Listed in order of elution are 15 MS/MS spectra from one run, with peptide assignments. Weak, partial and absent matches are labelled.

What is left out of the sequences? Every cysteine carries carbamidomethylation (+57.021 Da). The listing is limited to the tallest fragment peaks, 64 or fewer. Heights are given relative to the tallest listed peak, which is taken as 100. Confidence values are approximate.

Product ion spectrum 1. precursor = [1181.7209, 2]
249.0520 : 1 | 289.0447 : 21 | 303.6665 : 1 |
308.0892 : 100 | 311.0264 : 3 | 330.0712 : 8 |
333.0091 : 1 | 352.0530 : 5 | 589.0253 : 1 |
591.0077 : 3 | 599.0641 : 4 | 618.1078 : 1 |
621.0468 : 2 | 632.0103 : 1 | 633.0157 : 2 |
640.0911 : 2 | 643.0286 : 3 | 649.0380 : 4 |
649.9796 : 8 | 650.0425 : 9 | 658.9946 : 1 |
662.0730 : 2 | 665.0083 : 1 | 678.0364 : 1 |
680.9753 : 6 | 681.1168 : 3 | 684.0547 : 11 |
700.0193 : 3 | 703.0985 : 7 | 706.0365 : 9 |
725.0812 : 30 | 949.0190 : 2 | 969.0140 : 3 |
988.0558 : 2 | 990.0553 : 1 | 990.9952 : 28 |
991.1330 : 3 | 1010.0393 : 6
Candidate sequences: no peptide assigned

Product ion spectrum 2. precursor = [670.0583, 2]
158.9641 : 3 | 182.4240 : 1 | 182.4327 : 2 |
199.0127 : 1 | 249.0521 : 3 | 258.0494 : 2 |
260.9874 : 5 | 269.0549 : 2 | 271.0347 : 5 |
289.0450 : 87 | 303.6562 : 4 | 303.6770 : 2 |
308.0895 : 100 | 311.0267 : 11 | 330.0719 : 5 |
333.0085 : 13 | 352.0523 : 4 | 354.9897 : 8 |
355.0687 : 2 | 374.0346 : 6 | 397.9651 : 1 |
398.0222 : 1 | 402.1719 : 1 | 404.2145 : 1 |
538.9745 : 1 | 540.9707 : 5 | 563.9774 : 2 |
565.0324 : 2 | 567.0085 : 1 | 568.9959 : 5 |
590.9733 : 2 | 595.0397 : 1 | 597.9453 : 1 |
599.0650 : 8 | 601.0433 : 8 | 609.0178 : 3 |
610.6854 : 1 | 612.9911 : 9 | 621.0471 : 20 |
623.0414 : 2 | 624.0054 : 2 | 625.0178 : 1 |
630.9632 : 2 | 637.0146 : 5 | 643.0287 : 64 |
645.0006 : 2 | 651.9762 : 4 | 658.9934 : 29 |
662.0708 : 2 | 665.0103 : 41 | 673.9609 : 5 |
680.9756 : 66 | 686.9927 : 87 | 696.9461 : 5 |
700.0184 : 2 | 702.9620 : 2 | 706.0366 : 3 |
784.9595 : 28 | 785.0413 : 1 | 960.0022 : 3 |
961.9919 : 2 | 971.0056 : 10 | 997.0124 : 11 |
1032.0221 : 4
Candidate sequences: unidentified

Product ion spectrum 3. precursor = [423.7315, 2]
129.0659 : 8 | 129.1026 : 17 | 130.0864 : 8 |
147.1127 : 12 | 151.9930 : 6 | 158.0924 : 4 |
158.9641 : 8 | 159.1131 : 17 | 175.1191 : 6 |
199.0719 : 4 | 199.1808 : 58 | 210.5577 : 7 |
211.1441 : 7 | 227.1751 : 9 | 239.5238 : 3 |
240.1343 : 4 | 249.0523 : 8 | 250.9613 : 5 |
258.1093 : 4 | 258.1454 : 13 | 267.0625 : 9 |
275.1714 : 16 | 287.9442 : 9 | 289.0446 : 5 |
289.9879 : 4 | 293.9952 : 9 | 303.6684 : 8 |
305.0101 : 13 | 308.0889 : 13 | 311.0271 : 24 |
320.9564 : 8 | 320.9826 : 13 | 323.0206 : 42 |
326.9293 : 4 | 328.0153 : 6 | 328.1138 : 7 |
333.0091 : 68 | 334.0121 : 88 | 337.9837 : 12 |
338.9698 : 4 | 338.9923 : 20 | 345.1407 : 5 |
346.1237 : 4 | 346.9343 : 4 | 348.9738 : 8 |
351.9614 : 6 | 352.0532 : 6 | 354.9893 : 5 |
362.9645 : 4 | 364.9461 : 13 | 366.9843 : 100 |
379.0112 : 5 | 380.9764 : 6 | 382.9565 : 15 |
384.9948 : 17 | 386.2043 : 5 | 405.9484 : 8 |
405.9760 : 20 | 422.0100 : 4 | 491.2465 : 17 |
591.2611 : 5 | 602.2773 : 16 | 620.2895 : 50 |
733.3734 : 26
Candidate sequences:
1. IIESEQK (strong, 85%)
Calculated mass: 845.4494 Da | Cleavages seen: 5 of 6 | Protein's organism: Mus musculus
Peak labels: y1 147.1127 | y2 275.1714 | y4 491.2465 | y5 620.2895 | y6 733.3734 | b2 227.1751 | y1-18 129.1026 | y1-17 130.0864 | y2-17 258.1454 | y3-18 386.2043 | y5-18 602.2773 | a2 199.1808 | internal ESE-18 328.1138 | internal SEQ 345.1407 | internal ESE 346.1237

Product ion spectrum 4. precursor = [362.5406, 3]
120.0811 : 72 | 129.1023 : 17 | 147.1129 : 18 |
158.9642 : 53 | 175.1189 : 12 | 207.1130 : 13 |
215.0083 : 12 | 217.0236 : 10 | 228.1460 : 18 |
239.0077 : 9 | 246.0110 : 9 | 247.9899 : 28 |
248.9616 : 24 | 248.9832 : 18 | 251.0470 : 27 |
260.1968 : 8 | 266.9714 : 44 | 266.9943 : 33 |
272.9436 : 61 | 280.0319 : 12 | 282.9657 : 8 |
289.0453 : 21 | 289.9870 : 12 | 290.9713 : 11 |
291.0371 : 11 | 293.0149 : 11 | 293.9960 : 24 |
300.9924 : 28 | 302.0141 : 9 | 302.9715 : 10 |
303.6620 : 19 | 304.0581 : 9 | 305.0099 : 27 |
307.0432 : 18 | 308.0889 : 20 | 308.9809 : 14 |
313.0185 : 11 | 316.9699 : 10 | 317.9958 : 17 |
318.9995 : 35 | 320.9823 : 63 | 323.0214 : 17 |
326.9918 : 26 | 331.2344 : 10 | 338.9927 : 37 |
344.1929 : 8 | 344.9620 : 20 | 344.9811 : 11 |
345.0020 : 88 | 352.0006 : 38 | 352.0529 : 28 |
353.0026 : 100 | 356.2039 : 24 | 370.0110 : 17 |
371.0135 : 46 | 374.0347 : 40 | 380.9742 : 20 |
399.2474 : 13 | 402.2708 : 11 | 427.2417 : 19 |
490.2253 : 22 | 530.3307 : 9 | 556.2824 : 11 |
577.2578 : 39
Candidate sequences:
1. RAQAEQAALK (strong, 90%)
Calculated mass: 1084.5989 Da | Cleavages seen: 8 of 9 | Protein's organism: Mus musculus
Peak labels: y1 147.1129 | y2 260.1968 | y3 331.2344 | y4 402.2708 | y5 530.3307 | b2 228.1460 | b3 356.2039 | b4 427.2417 | b5 556.2824 | y1-18 129.1023 | a4 399.2474

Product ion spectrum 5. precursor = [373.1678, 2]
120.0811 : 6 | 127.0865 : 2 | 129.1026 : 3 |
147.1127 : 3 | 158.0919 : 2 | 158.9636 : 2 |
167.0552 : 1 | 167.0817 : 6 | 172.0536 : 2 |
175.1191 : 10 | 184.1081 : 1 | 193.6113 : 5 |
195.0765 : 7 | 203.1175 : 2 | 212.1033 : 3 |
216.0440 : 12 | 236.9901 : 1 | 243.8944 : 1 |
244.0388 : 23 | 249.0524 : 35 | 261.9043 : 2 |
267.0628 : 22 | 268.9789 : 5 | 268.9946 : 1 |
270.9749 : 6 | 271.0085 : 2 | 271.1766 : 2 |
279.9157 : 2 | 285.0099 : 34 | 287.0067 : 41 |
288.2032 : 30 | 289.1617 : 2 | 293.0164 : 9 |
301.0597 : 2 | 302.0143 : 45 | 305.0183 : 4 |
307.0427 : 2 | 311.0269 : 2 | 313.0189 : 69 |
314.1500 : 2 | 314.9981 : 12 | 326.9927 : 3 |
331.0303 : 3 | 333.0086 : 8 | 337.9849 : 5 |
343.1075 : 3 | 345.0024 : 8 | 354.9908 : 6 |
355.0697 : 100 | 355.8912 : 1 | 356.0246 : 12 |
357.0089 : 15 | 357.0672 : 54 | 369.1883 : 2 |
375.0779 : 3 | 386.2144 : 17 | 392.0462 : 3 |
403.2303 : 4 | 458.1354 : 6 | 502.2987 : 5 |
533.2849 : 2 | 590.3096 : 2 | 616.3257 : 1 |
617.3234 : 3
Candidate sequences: no reliable match

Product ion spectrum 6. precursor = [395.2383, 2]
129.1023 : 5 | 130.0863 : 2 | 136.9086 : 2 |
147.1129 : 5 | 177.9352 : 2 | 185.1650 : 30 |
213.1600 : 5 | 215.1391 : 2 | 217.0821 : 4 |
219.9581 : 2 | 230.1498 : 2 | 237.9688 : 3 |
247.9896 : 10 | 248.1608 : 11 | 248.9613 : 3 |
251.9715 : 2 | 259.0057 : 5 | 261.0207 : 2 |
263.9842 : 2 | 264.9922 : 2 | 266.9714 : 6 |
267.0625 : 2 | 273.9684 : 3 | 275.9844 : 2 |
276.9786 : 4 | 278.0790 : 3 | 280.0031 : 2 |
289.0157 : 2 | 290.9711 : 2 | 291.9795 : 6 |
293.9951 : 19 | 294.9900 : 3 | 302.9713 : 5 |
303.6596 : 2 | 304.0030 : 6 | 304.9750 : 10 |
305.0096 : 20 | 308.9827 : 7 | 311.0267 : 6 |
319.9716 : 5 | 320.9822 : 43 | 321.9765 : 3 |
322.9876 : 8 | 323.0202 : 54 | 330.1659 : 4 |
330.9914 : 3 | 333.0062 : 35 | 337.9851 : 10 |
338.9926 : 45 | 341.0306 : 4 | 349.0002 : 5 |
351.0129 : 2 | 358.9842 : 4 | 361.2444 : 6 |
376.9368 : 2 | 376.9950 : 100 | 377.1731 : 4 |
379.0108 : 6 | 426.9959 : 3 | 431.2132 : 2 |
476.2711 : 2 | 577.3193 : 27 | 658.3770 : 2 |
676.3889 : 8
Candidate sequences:
1. LVTDLTK (strong, 95%)
Calculated mass: 788.4644 Da | Cleavages seen: 6 of 6
Peak labels: y1 147.1129 | y2 248.1608 | y3 361.2444 | y4 476.2711 | y5 577.3193 | y6 676.3889 | b2 213.1600 | y1-18 129.1023 | y1-17 130.0863 | y2-18 230.1498 | y6-18 658.3770 | a2 185.1650

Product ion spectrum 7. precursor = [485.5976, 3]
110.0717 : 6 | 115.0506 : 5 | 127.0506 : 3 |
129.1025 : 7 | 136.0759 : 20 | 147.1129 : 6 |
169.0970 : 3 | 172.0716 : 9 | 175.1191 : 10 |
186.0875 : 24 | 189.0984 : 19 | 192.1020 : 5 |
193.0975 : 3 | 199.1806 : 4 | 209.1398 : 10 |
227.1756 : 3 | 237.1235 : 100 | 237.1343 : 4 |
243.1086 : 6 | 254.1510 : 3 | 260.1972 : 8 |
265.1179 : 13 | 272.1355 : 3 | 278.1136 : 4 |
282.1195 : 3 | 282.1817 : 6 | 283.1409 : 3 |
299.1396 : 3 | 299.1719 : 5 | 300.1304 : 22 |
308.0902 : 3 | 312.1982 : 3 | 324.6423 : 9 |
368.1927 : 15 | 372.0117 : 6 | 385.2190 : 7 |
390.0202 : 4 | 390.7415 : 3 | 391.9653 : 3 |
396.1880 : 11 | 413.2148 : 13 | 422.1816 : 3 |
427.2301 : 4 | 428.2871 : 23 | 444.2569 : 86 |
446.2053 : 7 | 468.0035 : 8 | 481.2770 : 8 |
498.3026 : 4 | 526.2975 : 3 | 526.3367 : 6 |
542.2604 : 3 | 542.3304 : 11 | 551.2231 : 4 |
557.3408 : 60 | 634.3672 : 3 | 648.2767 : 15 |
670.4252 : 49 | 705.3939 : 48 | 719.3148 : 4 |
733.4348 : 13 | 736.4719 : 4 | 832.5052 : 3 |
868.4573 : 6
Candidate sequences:
1. KVAQVPLAPECSR (strong, 90%)
Calculated mass: 1453.7711 Da | Cleavages seen: 7 of 12 | Protein's organism: Mus musculus
Peak labels: y1 175.1191 | y3 422.1816 | y4 551.2231 | y5 648.2767 | y5^2+ 324.6423 | y6 719.3148 | b5 526.3367 | b6^2+ 312.1982 | b7 736.4719 | b3-17 282.1817

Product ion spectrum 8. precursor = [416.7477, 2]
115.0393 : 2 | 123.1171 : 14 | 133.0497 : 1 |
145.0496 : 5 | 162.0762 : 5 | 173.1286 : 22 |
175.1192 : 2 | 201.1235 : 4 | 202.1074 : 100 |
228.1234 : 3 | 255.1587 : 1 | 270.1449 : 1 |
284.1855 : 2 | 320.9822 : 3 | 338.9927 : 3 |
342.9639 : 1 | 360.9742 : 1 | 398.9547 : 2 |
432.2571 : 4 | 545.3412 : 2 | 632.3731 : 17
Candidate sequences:
1. SISISVAR (strong, 90%)
Calculated mass: 831.4814 Da | Cleavages seen: 4 of 7 | Protein's organism: Homo sapiens
Peak labels: y1 175.1192 | y4 432.2571 | y5 545.3412 | y6 632.3731 | b2 201.1235 | b3-18 270.1449 | a2 173.1286

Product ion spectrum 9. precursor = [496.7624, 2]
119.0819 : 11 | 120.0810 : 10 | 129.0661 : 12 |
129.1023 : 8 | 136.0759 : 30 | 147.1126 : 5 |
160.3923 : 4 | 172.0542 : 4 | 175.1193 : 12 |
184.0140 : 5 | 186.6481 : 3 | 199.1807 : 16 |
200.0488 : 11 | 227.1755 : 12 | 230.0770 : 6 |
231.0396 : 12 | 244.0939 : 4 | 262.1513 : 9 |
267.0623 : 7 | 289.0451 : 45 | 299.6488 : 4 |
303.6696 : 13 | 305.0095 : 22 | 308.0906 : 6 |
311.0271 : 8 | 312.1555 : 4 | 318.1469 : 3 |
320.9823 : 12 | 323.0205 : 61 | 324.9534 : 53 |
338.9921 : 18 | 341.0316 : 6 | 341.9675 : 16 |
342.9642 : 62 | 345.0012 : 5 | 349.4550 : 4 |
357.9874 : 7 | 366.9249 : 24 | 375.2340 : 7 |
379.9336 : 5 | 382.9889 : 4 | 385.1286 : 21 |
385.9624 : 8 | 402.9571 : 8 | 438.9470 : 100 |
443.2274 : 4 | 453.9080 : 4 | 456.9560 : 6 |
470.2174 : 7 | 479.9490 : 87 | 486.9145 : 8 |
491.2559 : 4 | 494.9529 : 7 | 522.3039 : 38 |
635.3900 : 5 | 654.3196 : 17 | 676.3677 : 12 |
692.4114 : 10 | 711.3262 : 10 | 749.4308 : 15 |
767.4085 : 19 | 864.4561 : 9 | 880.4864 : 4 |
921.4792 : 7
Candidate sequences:
1. AGDGGIFISR (strong, 90%)
Calculated mass: 991.5087 Da | Cleavages seen: 9 of 9 | Protein's organism: Mus musculus
Peak labels: y1 175.1193 | y2 262.1513 | y3 375.2340 | y4 522.3039 | y5 635.3900 | y6 692.4114 | y7 749.4308 | y8 864.4561 | y9 921.4792 | b2 129.0661 | b3 244.0939 | F immonium 120.0810

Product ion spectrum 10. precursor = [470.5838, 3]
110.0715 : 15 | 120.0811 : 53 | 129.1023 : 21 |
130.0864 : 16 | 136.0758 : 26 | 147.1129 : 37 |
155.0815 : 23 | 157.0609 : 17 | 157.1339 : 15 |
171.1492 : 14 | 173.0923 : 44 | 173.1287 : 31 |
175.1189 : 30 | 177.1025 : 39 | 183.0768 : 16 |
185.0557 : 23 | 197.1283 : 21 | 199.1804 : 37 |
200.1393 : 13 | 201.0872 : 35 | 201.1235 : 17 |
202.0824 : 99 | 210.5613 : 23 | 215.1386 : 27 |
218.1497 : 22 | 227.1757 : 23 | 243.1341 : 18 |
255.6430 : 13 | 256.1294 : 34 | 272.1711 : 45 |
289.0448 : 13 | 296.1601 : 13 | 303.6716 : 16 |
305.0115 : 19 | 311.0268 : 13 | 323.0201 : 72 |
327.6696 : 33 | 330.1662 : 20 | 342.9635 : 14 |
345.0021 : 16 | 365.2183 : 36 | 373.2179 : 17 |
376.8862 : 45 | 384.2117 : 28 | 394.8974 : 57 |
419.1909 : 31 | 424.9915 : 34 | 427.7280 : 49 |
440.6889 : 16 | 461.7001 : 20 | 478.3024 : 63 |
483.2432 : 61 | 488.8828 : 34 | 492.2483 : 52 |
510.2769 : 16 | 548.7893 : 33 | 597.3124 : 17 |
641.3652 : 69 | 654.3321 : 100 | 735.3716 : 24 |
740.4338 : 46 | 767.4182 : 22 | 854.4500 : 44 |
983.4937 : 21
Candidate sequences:
1. EALLESLGSHTPR (very strong, 99%)
Calculated mass: 1408.7310 Da | Cleavages seen: 11 of 12 | Protein's organism: Mus musculus
Peak labels: y1 175.1189 | y2 272.1711 | y3 373.2179 | y4 510.2769 | y4^2+ 255.6430 | y5 597.3124 | y6 654.3321 | y6^2+ 327.6696 | y7 767.4182 | y7^2+ 384.2117 | y8 854.4500 | y8^2+ 427.7280 | y9 983.4937 | y9^2+ 492.2483 | y10^2+ 548.7893 | b2 201.0872 | y9-18^2+ 483.2432 | b2-18 183.0768 | b3-18 296.1601 | a2 173.0923 | internal LES 330.1662 | H immonium 110.0715

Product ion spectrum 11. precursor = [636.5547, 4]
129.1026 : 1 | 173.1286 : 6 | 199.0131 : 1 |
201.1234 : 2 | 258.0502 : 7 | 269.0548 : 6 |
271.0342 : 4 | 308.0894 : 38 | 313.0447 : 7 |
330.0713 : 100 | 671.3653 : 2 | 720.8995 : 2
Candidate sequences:
1. SLEGENHDPLSSVVKEEQMAESK (weak, 60%)
Peak labels: b2 201.1234 | y1-18 129.1026 | a2 173.1286

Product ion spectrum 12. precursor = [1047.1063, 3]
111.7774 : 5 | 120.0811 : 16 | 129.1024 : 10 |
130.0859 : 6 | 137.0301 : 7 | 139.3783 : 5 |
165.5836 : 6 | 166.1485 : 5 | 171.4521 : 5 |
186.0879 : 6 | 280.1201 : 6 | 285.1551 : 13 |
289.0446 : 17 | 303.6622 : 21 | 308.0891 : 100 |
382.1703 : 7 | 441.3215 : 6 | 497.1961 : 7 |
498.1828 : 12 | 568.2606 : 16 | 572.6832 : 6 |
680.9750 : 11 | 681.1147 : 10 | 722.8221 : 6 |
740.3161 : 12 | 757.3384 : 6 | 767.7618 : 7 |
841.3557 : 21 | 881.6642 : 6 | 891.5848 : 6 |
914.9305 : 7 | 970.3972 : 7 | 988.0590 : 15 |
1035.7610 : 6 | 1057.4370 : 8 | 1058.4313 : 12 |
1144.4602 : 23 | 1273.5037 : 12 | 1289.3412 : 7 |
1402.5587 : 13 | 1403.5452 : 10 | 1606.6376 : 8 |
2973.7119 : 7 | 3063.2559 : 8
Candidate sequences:
1. QGVDDIEKFEDEGAGFEESSETGDYEEK (strong, 90%)
Calculated mass: 3138.2949 Da | Cleavages seen: 12 of 27 | Protein's organism: Mus musculus
Peak labels: y4 568.2606 | y6 740.3161 | y7 841.3557 | y8 970.3972 | y9 1057.4370 | y10 1144.4602 | y11 1273.5037 | y12 1402.5587 | y14 1606.6376 | b2 186.0879 | b3 285.1551 | b7 757.3384 | y1-18 129.1024 | y1-17 130.0859 | b4-18 382.1703 | b5-18 497.1961 | b5-17 498.1828 | b13-18^2+ 722.8221 | F immonium 120.0811

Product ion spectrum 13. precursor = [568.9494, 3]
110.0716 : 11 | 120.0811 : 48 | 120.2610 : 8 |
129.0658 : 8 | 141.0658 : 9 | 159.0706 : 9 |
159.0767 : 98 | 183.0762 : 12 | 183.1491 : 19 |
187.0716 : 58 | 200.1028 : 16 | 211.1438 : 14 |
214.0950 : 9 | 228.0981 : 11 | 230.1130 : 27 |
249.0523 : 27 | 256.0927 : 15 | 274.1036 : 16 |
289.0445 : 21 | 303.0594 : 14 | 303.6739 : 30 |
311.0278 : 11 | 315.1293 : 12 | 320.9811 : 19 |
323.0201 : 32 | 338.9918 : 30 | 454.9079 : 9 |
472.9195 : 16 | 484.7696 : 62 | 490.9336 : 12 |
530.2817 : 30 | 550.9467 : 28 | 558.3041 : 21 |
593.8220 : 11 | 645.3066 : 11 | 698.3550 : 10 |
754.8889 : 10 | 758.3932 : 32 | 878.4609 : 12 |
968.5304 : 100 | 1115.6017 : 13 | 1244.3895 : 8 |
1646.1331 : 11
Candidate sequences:
1. DASSSAAFPILDHFAR (very strong, 99%)
Calculated mass: 1703.8267 Da | Cleavages seen: 8 of 15 | Protein's organism: Mus musculus
Peak labels: y4 530.2817 | y5 645.3066 | y6 758.3932 | y8 968.5304 | y8^2+ 484.7696 | y9 1115.6017 | y9^2+ 558.3041 | y10^2+ 593.8220 | b2 187.0716 | b3 274.1036 | b3-18 256.0927 | a2 159.0767 | internal PI-28 183.1491 | internal PI 211.1438 | internal SAA 230.1130 | H immonium 110.0716 | F immonium 120.0811

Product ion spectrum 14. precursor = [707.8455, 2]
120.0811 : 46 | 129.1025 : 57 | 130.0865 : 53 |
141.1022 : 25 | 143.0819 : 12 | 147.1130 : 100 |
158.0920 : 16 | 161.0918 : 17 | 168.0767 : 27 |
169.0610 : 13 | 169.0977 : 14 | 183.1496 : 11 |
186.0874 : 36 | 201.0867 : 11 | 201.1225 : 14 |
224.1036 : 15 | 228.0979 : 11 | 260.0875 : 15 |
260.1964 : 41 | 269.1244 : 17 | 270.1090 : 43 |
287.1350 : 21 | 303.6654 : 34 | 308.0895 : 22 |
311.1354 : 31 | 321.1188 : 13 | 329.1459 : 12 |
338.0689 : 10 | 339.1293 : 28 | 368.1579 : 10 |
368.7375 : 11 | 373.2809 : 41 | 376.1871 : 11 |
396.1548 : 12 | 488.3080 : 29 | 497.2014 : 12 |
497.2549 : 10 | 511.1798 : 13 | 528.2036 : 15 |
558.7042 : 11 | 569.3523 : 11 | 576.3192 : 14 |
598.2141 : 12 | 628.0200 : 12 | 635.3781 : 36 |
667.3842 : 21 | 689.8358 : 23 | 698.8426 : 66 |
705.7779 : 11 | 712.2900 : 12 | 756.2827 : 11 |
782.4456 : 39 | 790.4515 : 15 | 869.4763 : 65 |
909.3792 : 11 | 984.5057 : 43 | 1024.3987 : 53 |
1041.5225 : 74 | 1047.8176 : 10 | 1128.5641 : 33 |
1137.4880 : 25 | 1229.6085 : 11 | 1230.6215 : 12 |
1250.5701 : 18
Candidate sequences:
1. QGTSGDSFFDLLK (very strong, 99%)
Calculated mass: 1413.6776 Da | Cleavages seen: 11 of 12 | Protein's organism: Mus musculus
Peak labels: y1 147.1130 | y2 260.1964 | y3 373.2809 | y4 488.3080 | y5 635.3781 | y6 782.4456 | y7 869.4763 | y8 984.5057 | y9 1041.5225 | y10 1128.5641 | y11 1229.6085 | b2 186.0874 | b3 287.1350 | y1-18 129.1025 | y1-17 130.0865 | b2-18 168.0767 | b2-17 169.0610 | b3-18 269.1244 | b3-17 270.1090 | b6-18 528.2036 | b9-18 909.3792 | b10-18 1024.3987 | b11-18 1137.4880 | b12-18 1250.5701 | a2 158.0920 | p-18^2+ 698.8426 | internal SGD 260.0875 | internal FDL 376.1871 | internal DSFF 497.2014 | F immonium 120.0811 | y11 13C 1230.6215

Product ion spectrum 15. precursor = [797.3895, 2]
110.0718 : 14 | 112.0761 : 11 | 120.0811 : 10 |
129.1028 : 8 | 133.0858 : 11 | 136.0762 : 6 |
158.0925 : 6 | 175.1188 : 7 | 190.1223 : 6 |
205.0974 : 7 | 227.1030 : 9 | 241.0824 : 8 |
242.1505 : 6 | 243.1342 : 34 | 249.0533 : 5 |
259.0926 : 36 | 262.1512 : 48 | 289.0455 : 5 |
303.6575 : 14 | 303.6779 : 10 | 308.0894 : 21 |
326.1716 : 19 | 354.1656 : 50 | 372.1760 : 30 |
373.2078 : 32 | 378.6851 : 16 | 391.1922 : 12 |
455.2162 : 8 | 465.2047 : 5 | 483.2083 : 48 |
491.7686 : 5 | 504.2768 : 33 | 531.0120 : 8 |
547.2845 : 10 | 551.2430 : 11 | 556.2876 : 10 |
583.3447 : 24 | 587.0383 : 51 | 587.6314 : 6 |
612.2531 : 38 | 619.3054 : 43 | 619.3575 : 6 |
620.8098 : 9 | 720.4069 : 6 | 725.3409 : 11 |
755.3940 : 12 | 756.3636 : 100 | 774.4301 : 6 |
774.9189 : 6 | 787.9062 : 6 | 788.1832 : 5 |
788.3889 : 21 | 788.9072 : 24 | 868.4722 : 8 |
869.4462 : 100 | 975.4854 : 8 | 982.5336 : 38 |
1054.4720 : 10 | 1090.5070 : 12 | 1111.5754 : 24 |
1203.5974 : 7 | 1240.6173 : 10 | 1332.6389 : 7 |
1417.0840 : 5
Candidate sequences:
1. [-17.0265]-QELEEILHDLESR (very strong, 99%)
Calculated mass: 1592.7682 Da | Cleavages seen: 11 of 12 | Protein's organism: Mus musculus
Peak labels: y1 175.1188 | y2 262.1512 | y3 391.1922 | y4 504.2768 | y5 619.3054 | y6 756.3636 | y6^2+ 378.6851 | y7 869.4462 | y8 982.5336 | y8^2+ 491.7686 | y9 1111.5754 | y9^2+ 556.2876 | y10 1240.6173 | y10^2+ 620.8098 | b2 241.0824 | b3 354.1656 | b4 483.2083 | b5 612.2531 | b6 725.3409 | b8 975.4854 | b9 1090.5070 | b10 1203.5974 | b11 1332.6389 | y1-17 158.0925 | y9-18^2+ 547.2845 | a3 326.1716 | a4 455.2162 | p-18^2+ 788.3889 | internal EL 243.1342 | internal EE 259.0926 | internal ELE 372.1760 | H immonium 110.0718

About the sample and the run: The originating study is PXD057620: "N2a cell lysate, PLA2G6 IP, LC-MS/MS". Sampled organism(s): Mus musculus. Experimental condition: strain: N2a; material: cell lysate; treatment: PLA2G6 antibody pull-down; medium: DMEM with 10% fetal bovine serum; extract: co-immunoprecipitation, in-gel trypsin digest. Digestion of the proteins employed trypsin. Fragment spectra were generated by HCD and measured on Q Exactive.